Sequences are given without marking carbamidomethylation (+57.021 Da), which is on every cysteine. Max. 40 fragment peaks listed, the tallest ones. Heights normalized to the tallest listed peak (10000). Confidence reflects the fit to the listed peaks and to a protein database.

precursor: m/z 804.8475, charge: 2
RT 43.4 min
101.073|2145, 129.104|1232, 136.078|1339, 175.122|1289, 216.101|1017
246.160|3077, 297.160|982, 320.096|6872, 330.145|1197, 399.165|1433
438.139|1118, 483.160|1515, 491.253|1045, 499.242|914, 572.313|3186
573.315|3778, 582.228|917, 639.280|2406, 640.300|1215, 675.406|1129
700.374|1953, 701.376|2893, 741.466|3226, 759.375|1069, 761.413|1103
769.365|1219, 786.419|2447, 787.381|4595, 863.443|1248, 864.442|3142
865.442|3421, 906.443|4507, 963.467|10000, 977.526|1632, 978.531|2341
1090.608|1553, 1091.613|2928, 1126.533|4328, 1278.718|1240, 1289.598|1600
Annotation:
175.122,y1 +R
246.160,y2 +A
639.280,y5 +YDD
906.443,y8 +PGI
963.467,y9 +G
1126.533,y10 +Y
1289.598,y11 +Y
320.096,b3 +DGM[Oxidation]
483.160,b4 +Y
582.228,b5-CH4SO
136.078,imm(Y)
Leading candidate: DGM[Oxidation]YYGPGIYDDAR
Estimated probability: 99%
Modifications: oxidation on M3
Molecular formula: C70H97N17O25S
Mass error: +15.0 ppm
Intensity explained: 40%
Cleavages seen: 7 of 13
Residues the ladder does not order: D1-M3, P7-I9, Y10-D12

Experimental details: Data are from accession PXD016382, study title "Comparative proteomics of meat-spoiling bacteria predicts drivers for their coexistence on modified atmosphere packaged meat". The sample: material: bacterial cells; medium: meat simulation medium; time: exponential growth phase. Protease: trypsin. Tandem mass spectra were obtained on Q Exactive HF-X by means of HCD fragmentation.